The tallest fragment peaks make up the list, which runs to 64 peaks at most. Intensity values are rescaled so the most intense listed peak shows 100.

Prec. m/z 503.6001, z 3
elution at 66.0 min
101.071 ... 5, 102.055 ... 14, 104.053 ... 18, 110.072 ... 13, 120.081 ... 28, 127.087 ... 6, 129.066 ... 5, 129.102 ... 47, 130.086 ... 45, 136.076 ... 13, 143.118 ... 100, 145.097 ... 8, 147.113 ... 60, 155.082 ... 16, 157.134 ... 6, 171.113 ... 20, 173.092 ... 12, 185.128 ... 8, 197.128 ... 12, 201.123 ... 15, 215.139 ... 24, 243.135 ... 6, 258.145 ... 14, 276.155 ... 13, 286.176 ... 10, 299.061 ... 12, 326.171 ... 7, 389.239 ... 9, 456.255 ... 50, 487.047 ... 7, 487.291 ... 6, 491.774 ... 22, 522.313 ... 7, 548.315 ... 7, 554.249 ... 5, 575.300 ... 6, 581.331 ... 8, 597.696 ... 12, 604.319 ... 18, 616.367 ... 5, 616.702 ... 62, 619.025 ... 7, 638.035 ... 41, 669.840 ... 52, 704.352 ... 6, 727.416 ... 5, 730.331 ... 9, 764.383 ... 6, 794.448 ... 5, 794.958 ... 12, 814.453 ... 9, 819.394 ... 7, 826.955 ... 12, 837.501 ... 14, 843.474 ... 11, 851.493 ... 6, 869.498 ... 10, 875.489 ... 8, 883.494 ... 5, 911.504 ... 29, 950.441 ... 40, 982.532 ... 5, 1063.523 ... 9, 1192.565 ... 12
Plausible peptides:
1. GIMYRAIEADIEK 99%
Modified residues: none; Elemental formula: C66H109N17O21S; Mass error: +5.3 ppm; Explained intensity: 40%; Backbone bonds with an ion: 7 of 12
What each peak is: 102.055 immonium E | 104.053 immonium M | 129.102 y1-18 | 130.086 y1-17 | 136.076 immonium Y | 143.118 a2 | 147.113 y1 | 171.113 b2 | 258.145 y2-18 | 276.155 y2 | 389.239 y3 | 575.300 y5 | 604.319 y10^2+ | 669.840 y11^2+ | 704.352 y6

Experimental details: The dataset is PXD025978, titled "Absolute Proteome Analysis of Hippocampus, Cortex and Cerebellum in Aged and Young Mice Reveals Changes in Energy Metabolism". The sample comes from Mus musculus. Sample conditions: strain: C57BL/10J; extract: SDS lysate, MED FASP LysC and trypsin digest. Proteolysis: trypsin. Which instrument and fragmentation? Q Exactive HF and HCD.